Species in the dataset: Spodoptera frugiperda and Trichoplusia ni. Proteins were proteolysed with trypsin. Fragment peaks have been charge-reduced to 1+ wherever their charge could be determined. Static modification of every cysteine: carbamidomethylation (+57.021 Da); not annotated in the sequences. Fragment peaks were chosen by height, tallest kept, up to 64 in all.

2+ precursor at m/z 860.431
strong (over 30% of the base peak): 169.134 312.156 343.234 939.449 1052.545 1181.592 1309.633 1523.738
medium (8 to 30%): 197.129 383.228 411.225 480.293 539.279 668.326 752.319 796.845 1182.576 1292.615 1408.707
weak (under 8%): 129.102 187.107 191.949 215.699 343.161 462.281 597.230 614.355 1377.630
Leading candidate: PVDVQEINDTEHPVK
Estimated confidence: 0.99
Mods: none
Calculated mass: 1718.8475 Da
Intensity explained: 88%
Bonds covered: 8 of 14
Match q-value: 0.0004
Protein match: Plexin domain-containing protein 2 (LOC113503654, A0A7E5WMB2)
Protein positions: 308-322
Ions assigned: 129.102 (y1-H2O); 169.134 (a2); 197.129 (b2); 312.156 (b3); 343.161 (internal DVQ); 343.234 (y3); 383.228 (a4); 411.225 (b4); 462.281 (y4-H2O); 480.293 (y4); 539.279 (b5); 668.326 (b6); 939.449 (y8); 1052.545 (y9); 1181.592 (y10); 1292.615 (y11-NH3); 1309.633 (y11); 1377.630 (b12); 1408.707 (y12); 1523.738 (y13)